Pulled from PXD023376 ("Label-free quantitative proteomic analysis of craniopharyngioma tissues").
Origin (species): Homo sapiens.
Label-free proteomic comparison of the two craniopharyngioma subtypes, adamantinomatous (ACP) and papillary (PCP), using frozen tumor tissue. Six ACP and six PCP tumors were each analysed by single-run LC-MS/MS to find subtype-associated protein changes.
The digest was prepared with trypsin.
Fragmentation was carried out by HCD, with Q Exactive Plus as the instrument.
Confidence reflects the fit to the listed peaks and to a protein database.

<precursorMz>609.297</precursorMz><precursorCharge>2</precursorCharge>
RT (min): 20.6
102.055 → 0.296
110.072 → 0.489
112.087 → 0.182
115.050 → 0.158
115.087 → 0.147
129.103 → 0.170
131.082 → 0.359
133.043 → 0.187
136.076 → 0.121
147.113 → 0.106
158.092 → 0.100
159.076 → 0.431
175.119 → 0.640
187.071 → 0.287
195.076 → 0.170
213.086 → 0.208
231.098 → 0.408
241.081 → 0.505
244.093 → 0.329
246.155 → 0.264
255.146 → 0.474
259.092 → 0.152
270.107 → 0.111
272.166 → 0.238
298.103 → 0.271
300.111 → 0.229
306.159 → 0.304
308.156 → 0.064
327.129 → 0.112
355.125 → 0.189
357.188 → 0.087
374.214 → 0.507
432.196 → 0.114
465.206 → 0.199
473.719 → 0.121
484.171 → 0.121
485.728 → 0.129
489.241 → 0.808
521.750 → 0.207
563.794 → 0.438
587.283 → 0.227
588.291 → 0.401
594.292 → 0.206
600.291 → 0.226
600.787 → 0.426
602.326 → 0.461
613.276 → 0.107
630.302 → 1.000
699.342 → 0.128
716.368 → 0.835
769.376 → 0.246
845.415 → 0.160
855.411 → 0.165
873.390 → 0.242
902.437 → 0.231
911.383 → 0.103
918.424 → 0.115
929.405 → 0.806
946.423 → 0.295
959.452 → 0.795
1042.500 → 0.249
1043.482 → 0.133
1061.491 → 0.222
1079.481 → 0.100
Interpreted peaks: 175.12: y1 +R, 630.30: y5, 159.08: b2 +SA, 432.20: b4 +IC(+57.02), 588.29: b5 +R, 946.42: b8 +PTC(+57.02), 473.72: b8++, 1043.48: b9 +P, 158.09: y1-NH3, 255.15: y2-NH3, 613.28: y5-NH3, 1042.50: y8-NH3, 521.75: y8-NH3++, 929.41: b8-NH3, 465.21: b8-NH3++, 131.08: a2, 918.42: a8, 600.29: precursor-H2O++, 600.79: precursor-NH3++, 112.09: imm R-NH3, 133.04: imm C(cam)
Suggested sequence: SAIC(+57.02)RPTC(+57.02)PR - very high, 98%
Calculated monoisotopic mass: 1216.5805 Da; Share of listed intensity explained: 37%; Backbone bonds with an ion: 5 of 9; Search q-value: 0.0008; Protein: Keratin-associated protein 16-1 (KRTAP16-1, A8MUX0); Position in protein: 366-375; Measured neutral mass: 1216.579 Da; Termini: one end was not made by the enzyme; Order not fixed by the main ion series: S1-A2, I3-C4, P6-C8